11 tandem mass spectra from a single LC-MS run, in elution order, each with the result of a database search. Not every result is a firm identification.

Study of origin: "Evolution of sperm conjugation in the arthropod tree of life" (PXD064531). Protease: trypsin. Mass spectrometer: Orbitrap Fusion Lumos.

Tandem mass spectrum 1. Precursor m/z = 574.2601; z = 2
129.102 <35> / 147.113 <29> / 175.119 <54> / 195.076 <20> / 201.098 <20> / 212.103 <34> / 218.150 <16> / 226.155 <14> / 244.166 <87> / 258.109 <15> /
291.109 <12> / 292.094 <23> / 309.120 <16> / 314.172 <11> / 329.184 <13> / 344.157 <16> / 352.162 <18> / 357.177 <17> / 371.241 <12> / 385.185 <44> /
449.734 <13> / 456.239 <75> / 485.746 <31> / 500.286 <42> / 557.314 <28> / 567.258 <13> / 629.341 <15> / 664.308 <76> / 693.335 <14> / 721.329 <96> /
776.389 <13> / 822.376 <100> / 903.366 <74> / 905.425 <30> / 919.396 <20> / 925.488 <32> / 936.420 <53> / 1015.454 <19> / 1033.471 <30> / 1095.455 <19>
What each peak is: 147.113 -> y1; 244.166 -> y2; 903.366 -> b8; 129.102 -> y1-18; 226.155 -> y2-18
Putative peptide: RGEDWSGDPK selected as M+1
Chance of being right: 0.40
Could also be: something else (confidence 0.60)

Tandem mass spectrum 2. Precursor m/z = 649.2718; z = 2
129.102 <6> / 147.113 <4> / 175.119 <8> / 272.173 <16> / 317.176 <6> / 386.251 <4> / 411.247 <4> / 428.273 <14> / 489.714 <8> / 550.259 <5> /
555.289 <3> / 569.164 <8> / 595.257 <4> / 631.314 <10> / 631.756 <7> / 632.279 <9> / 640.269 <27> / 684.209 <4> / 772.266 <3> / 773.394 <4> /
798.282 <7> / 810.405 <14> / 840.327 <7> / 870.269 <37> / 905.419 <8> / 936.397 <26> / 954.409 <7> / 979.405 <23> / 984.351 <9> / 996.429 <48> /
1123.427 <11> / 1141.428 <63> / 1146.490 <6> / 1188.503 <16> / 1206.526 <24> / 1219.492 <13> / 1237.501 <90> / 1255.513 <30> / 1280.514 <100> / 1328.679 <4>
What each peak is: 175.119 -> y1; 272.173 -> y2; 428.273 -> y3; 996.429 -> y8; 684.209 -> b5; 870.269 -> b7; 1123.427 -> b9; 411.247 -> y3-17; 979.405 -> y8-17; 489.714 -> y8-18^2; 640.269 -> parent-18^2
Putative peptide: WDAC[+57.0215]EADRPR + a sodium ion in place of a proton (+21.982 Da) (site open)
Chance of being right: 0.90

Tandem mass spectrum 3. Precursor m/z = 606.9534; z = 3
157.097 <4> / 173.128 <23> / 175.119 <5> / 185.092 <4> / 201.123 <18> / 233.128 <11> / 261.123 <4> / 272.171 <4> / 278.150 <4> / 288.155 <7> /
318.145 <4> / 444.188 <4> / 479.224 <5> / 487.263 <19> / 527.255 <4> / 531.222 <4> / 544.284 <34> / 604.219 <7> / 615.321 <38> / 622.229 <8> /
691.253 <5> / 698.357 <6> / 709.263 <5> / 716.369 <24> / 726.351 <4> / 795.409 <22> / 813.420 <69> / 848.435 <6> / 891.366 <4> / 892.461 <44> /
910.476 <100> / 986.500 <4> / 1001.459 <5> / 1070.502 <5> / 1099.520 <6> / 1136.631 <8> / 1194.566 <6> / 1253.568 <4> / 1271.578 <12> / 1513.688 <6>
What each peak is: 175.119 -> y1; 487.263 -> y4; 544.284 -> y5; 615.321 -> y6; 716.369 -> y7; 813.420 -> y8; 910.476 -> y9; 1070.502 -> y10; 1271.578 -> y13; 201.123 -> b2; 288.155 -> b3; 527.255 -> y5-17; 698.357 -> y7-18; 795.409 -> y8-18; 892.461 -> y9-18; 1253.568 -> y13-18; 1513.688 -> y15-18; 891.366 -> b9-18; 173.128 -> a2; 157.097 -> internal SP-28; 185.092 -> internal SP; 233.128 -> internal PY-28; 261.123 -> internal PY; 318.145 -> internal PYG; 622.229 -> internal PYGGSC[+57.0215]
Putative peptide: SLSPYGGSC[+57.0215]PPTAGPSQR
Chance of being right: 0.75
Could also be: something else (confidence 0.25)

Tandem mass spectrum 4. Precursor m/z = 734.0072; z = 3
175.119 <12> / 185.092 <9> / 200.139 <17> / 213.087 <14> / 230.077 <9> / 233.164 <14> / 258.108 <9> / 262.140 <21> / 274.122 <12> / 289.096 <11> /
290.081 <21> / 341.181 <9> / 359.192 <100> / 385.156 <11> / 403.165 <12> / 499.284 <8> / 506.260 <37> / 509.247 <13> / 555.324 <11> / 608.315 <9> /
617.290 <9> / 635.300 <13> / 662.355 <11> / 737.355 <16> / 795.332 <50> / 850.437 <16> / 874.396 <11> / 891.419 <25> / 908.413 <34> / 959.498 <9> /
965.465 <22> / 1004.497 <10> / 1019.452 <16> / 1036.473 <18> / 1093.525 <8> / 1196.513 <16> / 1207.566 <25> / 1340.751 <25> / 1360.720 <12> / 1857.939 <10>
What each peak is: 262.140 -> y2; 359.192 -> y3; 506.260 -> y4; 635.300 -> y5; 795.332 -> y6; 908.413 -> y7; 1036.473 -> y8; 1196.513 -> y9; 499.284 -> b4; 662.355 -> b5; 891.419 -> b7; 1004.497 -> b8; 341.181 -> y3-18; 617.290 -> y5-18; 1019.452 -> y8-17; 874.396 -> b7-17; 185.092 -> internal PD-28; 213.087 -> internal PD; 230.077 -> internal NN[+0.9840]; 258.108 -> internal QE; 274.122 -> internal LC[+57.0215]; 289.096 -> internal C[+57.0215]Q; 290.081 -> internal C[+57.0215]E; 385.156 -> internal LC[+57.0215]E-18; 403.165 -> internal LC[+57.0215]E
Putative peptide: LKQEYNN[+0.9840]LC[+57.0215]QLC[+57.0215]EFPDK
Chance of being right: 0.60
Could also be: LKQEYN[+0.9840]NLC[+57.0215]QLC[+57.0215]EFPDK (confidence 0.40)
The fragments leave the site open.

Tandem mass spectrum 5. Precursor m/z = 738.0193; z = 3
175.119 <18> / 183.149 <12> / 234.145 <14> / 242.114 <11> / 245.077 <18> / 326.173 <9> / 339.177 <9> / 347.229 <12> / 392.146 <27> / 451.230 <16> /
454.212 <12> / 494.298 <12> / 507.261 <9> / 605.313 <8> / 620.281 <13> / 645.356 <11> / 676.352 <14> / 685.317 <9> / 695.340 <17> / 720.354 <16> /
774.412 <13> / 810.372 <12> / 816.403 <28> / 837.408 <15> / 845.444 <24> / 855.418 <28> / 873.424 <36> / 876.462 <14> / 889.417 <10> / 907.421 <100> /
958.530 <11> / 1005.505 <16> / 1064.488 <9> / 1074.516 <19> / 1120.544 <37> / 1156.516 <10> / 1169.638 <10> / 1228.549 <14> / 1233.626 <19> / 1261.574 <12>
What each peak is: 347.229 -> y3; 507.261 -> y4; 695.340 -> y6; 810.372 -> y7; 907.421 -> y8; 454.212 -> y8^2; 685.317 -> b7; 855.418 -> b9; 889.417 -> y8-18; 837.408 -> b9-18; 326.173 -> internal IPD
Putative peptide: PQVTN[+0.9840]GSLGYSSIPDSTC[+57.0215]VTK
Chance of being right: 0.35
Could also be: PQ[+0.9840]VTNGSLGYSSIPDSTC[+57.0215]VTK (confidence 0.30); something else (confidence 0.35)
The fragments leave the site open.

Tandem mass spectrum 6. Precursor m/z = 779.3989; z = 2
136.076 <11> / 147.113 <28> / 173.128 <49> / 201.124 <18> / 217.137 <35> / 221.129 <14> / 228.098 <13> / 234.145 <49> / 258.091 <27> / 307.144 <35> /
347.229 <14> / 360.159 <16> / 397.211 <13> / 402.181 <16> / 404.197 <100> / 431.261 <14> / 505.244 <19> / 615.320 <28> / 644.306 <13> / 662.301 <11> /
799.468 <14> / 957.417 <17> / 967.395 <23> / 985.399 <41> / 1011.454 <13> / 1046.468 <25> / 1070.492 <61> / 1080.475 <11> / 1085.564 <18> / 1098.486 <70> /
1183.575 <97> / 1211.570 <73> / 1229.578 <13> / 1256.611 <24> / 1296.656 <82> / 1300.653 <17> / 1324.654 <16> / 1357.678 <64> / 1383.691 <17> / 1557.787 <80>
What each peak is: 147.113 -> y1; 234.145 -> y2; 799.468 -> y8; 1085.564 -> y11; 360.159 -> b3; 644.306 -> b6; 1324.654 -> b13; 1296.656 -> y13-17; 217.137 -> a2; 1557.787 -> parent
Putative peptide: MIDIGNN[+0.9840]PVQGIASK
Chance of being right: 0.45
Could also be: MIDIGN[+0.9840]NPVQGIASK (confidence 0.15); something else (confidence 0.40)
The fragments leave the site open.

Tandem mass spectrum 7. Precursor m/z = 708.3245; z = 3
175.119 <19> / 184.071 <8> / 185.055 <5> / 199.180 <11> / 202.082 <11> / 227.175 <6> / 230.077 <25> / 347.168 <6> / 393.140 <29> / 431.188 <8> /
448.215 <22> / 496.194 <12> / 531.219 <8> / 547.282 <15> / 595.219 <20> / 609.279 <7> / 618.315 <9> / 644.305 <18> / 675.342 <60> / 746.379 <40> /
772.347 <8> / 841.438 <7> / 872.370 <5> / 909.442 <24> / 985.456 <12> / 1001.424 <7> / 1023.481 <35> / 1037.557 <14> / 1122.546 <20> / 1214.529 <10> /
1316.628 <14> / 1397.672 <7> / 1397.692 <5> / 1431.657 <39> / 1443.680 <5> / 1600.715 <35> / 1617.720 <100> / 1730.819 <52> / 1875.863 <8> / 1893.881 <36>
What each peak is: 175.119 -> y1; 347.168 -> y3; 448.215 -> y4; 547.282 -> y5; 618.315 -> y6; 675.342 -> y7; 746.379 -> y8; 909.442 -> y9; 1023.481 -> y10; 1122.546 -> y11; 1316.628 -> y12; 1431.657 -> y13; 1730.819 -> y15; 1893.881 -> y16; 230.077 -> b2; 393.140 -> b3; 1214.529 -> b9; 431.188 -> y4-17; 1600.715 -> y14-17; 1875.863 -> y16-18; 202.082 -> a2; 496.194 -> internal WDH[+57.0215]; 609.279 -> internal IWDH[+57.0215]
Putative peptide: NDYIWDH[+57.0215]VNYAGAVTGDR
Chance of being right: 0.90
Mods: carbamidomethylation on H7
Calculated monoisotopic mass: 2121.9504 Da
Mass error: +0.6 ppm

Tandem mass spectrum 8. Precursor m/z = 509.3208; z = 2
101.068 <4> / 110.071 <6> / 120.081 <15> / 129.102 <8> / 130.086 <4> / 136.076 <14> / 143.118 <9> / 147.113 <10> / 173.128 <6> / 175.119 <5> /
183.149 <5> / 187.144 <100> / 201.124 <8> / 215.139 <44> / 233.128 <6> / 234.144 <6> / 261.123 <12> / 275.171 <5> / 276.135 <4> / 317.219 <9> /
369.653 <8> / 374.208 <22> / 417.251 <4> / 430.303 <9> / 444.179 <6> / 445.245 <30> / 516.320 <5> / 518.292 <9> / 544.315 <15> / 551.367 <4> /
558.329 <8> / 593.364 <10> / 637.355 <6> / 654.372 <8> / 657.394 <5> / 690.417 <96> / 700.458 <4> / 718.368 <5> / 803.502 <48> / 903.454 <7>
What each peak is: 147.113 -> y1; 317.219 -> y3; 430.303 -> y4; 593.364 -> y5; 690.417 -> y6; 803.502 -> y7; 215.139 -> b2; 129.102 -> y1-18; 130.086 -> y1-17; 187.144 -> a2; 233.128 -> internal PY-28; 261.123 -> internal PY; 374.208 -> internal LPY; 445.245 -> internal PYLA; 544.315 -> internal PYLAV; 136.076 -> immonium Y
Putative peptide: TILPYLAVK
Chance of being right: 0.99
Mods: none
Calculated monoisotopic mass: 1016.6270 Da
Mass error: +0.0 ppm

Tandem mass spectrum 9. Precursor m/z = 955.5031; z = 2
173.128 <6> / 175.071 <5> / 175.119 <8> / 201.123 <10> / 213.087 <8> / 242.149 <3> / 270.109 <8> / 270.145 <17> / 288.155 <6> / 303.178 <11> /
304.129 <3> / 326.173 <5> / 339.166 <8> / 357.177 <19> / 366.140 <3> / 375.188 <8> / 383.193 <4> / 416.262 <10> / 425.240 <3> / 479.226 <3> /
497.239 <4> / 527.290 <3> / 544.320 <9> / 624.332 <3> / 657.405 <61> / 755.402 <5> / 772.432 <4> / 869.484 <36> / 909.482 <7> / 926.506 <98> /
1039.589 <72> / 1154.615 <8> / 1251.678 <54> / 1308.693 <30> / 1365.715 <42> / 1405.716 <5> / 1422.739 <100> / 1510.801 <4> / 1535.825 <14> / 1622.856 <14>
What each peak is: 175.119 -> y1; 303.178 -> y3; 416.262 -> y4; 544.320 -> y5; 657.405 -> y6; 772.432 -> y7; 869.484 -> y8; 926.506 -> y9; 1039.589 -> y10; 1154.615 -> y11; 1251.678 -> y12; 1308.693 -> y13; 1365.715 -> y14; 1422.739 -> y15; 1535.825 -> y16; 1622.856 -> y17; 175.071 -> b2; 288.155 -> b3; 375.188 -> b4; 755.402 -> y7-17; 909.482 -> y9-17; 1405.716 -> y15-17; 270.145 -> b3-18; 357.177 -> b4-18; 173.128 -> internal SI-28; 201.123 -> internal SI; 213.087 -> internal PD; 242.149 -> internal LQ; 270.109 -> internal GPD; 326.173 -> internal PDL; 383.193 -> internal GPDL; 624.332 -> internal PDLQLG
Putative peptide: SSISLGGGPDLGPDLQLGAR
Chance of being right: 0.99
Mods: none
Calculated monoisotopic mass: 1908.9905 Da
Mass error: +0.6 ppm

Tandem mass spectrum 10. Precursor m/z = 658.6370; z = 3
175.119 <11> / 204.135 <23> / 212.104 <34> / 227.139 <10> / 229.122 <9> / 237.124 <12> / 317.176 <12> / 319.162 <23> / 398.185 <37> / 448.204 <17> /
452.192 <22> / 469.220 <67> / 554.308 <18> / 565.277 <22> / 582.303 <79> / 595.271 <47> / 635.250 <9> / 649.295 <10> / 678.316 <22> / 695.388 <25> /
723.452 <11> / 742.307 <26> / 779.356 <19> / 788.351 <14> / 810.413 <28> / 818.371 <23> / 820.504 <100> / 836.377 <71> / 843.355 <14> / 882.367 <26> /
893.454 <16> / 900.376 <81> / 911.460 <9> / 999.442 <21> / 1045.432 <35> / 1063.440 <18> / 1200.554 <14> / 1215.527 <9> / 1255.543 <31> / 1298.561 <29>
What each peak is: 204.135 -> y2; 319.162 -> y3; 448.204 -> y4; 595.271 -> y5; 742.307 -> y6; 843.355 -> y7; 900.376 -> y8; 1063.440 -> y9; 212.104 -> b2; 398.185 -> b3; 469.220 -> b4; 582.303 -> b5; 695.388 -> b6; 810.413 -> b7; 911.460 -> b8; 779.356 -> y7-64; 836.377 -> y8-64; 882.367 -> y8-18; 999.442 -> y9-64; 1045.432 -> y9-18; 452.192 -> b4-17; 565.277 -> b5-17; 893.454 -> b8-18; 554.308 -> a5
Putative peptide: PNWALIDTYGTM[+15.9949]FEDGK
Chance of being right: 0.99
Mods: oxidation on M12
Calculated monoisotopic mass: 1972.8877 Da
Mass error: +0.8 ppm

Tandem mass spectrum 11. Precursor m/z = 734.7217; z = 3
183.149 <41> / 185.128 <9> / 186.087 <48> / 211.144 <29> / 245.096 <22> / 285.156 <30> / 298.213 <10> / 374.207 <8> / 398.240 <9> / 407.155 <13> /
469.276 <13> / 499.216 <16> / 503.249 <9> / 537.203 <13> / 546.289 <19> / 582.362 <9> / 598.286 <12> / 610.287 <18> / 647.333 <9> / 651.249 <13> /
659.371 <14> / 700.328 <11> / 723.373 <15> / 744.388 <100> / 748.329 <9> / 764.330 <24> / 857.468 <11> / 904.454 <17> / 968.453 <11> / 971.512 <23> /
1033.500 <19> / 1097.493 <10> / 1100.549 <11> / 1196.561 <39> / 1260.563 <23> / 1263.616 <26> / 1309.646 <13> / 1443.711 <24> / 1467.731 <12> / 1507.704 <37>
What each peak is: 647.333 -> y6; 744.388 -> y7; 857.468 -> y8; 971.512 -> y9; 1100.549 -> y10; 1263.616 -> y11; 1507.704 -> y13; 186.087 -> b2; 285.156 -> b3; 398.240 -> b4; 469.276 -> b5; 582.362 -> b6; 1443.711 -> y13-64; 183.149 -> internal LP-28; 185.128 -> internal LA; 211.144 -> internal LP; 245.096 -> internal PM[+15.9949]; 298.213 -> internal LAL; 407.155 -> internal YEN; 499.216 -> internal PSENA; 537.203 -> internal PM[+15.9949]YE; 598.286 -> internal PSENAV; 764.330 -> internal PM[+15.9949]YENL
Putative peptide: ANVLALLPM[+15.9949]YENLPSENAVK
Chance of being right: 0.65
Could also be: ANVLALLP[+15.9949]MYENLPSENAVK (confidence 0.05); something else (confidence 0.30)
The fragments leave the site open.